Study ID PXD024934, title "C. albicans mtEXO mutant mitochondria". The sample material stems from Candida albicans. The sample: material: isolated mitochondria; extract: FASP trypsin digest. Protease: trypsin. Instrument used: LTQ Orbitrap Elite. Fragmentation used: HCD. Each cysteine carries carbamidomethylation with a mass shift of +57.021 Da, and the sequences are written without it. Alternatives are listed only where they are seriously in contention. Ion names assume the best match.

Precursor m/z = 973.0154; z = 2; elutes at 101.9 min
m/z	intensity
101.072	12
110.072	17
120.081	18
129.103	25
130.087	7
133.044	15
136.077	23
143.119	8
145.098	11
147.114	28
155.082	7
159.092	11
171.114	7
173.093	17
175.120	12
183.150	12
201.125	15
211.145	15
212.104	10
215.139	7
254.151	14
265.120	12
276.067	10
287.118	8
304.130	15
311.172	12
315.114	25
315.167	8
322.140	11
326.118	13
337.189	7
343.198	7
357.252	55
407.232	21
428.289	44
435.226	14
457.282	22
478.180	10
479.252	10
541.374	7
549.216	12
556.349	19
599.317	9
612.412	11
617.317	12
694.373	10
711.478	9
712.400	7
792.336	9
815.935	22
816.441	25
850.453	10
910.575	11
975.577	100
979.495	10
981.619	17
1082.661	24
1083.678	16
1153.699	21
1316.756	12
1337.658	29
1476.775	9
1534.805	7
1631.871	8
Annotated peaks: 147.114 -> y1 +K, 357.252 -> y3 +PL, 428.289 -> y4 +A, 541.374 -> y5 +I, 612.412 -> y6 +A, 711.478 -> y7 +V, 910.575 -> y9 +AQ, 981.619 -> y10 +A, 1082.661 -> y11 +T, 1153.699 -> y12 +A, 1316.756 -> y13 +Y, 1476.775 -> y14 +C, 815.935 -> y16^2+ +PG, 201.125 -> b2 +IS, 315.167 -> b3 +N, 792.336 -> b7, 129.103 -> y1-H2O, 130.087 -> y1-NH3, 315.114 -> int PGC, 478.180 -> int PGCY, 549.216 -> int PGCYA, 101.072 -> Q immonium, 133.044 -> C(cam) immonium, 136.077 -> Y immonium, 816.441 -> y16^2+ iso1
First choice: ISNPGCYATAAQVAIAPLK (0.99)
Theoretical neutral mass: 1944.0139 Da
Mass error: +1.2 ppm
Cleavages seen: 14 of 18